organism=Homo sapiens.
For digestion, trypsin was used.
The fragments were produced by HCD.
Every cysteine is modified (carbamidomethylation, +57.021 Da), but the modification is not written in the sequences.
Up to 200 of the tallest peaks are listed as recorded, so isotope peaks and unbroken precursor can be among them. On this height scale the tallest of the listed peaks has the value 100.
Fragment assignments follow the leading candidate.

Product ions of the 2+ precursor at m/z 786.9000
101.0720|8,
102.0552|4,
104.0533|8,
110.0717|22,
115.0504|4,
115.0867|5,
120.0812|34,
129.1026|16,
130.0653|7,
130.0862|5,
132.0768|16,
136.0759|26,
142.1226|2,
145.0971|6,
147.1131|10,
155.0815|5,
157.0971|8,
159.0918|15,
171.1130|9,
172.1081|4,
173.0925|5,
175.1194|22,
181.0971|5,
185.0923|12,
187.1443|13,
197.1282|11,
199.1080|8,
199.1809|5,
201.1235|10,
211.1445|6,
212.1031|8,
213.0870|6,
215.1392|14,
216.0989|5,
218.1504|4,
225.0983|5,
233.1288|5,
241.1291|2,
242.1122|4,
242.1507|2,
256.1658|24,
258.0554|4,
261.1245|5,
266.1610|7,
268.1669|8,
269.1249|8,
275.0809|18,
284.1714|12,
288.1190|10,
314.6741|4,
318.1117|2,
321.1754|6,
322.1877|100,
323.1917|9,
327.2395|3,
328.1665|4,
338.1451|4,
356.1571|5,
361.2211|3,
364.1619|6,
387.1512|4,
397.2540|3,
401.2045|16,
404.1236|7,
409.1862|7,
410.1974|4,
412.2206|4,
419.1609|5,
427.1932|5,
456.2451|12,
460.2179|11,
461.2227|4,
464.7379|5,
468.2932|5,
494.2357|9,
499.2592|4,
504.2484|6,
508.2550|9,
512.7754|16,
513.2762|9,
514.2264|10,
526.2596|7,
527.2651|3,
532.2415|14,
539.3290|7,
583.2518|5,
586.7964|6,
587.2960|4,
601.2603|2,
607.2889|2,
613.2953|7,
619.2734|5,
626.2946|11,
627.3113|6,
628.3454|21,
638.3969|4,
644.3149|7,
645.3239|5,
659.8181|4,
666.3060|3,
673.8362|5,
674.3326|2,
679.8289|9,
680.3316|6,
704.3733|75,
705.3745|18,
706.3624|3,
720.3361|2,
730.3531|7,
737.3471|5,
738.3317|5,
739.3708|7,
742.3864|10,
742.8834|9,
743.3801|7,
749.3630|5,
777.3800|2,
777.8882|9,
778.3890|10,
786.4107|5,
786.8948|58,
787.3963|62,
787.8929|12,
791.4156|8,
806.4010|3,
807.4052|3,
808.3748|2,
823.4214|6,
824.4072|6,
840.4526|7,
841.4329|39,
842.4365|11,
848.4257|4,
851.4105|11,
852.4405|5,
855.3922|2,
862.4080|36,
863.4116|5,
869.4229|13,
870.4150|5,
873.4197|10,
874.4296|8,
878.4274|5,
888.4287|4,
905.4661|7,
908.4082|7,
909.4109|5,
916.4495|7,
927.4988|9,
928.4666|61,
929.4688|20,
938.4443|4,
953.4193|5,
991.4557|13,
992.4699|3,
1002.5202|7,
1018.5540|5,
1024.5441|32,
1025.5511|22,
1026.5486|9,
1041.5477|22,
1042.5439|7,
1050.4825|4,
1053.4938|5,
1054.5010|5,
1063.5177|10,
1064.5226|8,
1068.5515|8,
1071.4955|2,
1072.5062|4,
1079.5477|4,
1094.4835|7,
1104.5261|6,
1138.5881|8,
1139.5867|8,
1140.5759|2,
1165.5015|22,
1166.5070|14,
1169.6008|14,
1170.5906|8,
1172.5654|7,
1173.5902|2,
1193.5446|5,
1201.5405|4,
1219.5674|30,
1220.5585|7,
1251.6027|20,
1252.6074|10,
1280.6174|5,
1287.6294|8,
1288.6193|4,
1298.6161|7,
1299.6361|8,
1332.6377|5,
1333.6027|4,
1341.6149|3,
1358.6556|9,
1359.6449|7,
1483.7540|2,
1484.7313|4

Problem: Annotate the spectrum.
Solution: 175.1194 -> y1; 322.1877 -> y2; 494.2357 -> y4; 704.3733 -> y6; 841.4329 -> y7; 928.4666 -> y8; 464.7379 -> y8^2; 1041.5477 -> y9; 586.7964 -> y10^2; 1287.6294 -> y11; 644.3149 -> y11^2; 1358.6556 -> y12; 679.8289 -> y12^2; 730.3531 -> y13^2; 215.1392 -> b2; 401.2045 -> b4; 532.2415 -> b5; 869.4229 -> b8; 1079.5477 -> b10; 1251.6027 -> b12; 823.4214 -> y7-18; 824.4072 -> y7-17; 412.2206 -> y7-18^2; 1341.6149 -> y12-17; 197.1282 -> b2-18; 268.1669 -> b3-18; 514.2264 -> b5-18; 627.3113 -> b6-18; 851.4105 -> b8-18; 187.1443 -> a2; 504.2484 -> a5; 777.8882 -> precursor-18^2; 778.3890 -> precursor-17^2; 786.8948 -> precursor^2; 145.0971 -> int(TA-28); 155.0815 -> int(TA-18); 171.1130 -> int(LG); 173.0925 -> int(TA); 201.1235 -> int(IS); 211.1445 -> int(PL); 225.0983 -> int(SH); 288.1190 -> int(TAD); 318.1117 -> int(ADM); 419.1609 -> int(TADM); 104.0533 -> immonium M; 110.0717 -> immonium H; 120.0812 -> immonium F; 323.1917 -> y2 iso1; 587.2960 -> y10^2 iso1; 680.3316 -> y12^2 iso1; 705.3745 -> y6 iso1; 787.3963 -> precursor^2 iso1; 787.8929 -> precursor^2 iso2; 842.4365 -> y7 iso1; 929.4688 -> y8 iso1; 1042.5439 -> y9 iso1; 1252.6074 -> b12 iso1

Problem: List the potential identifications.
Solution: LTADMISHPLGDFR
Match confidence: 0.99

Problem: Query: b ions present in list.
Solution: b2, b4, b5, b8, b10 and b12.

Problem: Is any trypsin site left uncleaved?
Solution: None present.

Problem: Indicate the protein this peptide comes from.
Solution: Cdc42 effector protein 1 (CDC42EP1, Q00587), residues 33 to 46.

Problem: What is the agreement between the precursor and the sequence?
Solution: Error in ppm: +5.6 (calculated m/z 786.8956).